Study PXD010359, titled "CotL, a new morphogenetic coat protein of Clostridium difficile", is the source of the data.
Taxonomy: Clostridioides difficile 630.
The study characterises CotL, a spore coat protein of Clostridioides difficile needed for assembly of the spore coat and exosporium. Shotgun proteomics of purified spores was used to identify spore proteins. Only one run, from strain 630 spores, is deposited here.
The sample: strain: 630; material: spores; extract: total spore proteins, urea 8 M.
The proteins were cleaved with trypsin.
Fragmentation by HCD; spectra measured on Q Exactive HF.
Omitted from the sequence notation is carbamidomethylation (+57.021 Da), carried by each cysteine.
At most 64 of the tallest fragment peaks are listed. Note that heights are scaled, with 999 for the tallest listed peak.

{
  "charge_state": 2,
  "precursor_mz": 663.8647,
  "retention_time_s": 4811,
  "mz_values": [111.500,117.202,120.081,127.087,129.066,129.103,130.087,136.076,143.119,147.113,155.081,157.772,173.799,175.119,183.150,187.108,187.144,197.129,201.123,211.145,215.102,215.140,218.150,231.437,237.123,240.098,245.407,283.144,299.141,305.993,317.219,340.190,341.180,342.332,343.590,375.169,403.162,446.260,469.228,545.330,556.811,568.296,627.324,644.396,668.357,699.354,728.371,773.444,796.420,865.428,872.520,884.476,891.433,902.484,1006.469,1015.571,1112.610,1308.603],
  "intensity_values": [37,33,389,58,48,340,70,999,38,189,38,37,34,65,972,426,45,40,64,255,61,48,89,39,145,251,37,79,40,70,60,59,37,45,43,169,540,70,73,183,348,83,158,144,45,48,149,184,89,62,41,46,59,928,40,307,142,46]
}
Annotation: y1 = 147.113, y2 = 218.150, y3 = 317.219, y4 = 446.260, y5 = 545.330, y6 = 644.396, y7 = 773.444, y8 = 902.484, y9 = 1015.571, y10 = 1112.610, y10++ = 556.811, b2 = 215.102, y1-H2O = 129.103, y1-NH3 = 130.087, y2-NH3 = 201.123, y8-H2O = 884.476, a2 = 187.108, PIEE internal = 469.228, PIEEV internal = 568.296
Candidate: DVPIEEVVEVAK
Reliability: probable
Formula: C59H99N13O21
Mass error: +5.3 ppm
Share of listed intensity explained: 41%
Backbone bonds with an ion: 10 of 11
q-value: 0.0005
From protein: Methionine synthase (CD630_35960, Q181J6)
Measured neutral mass: 1325.715 Da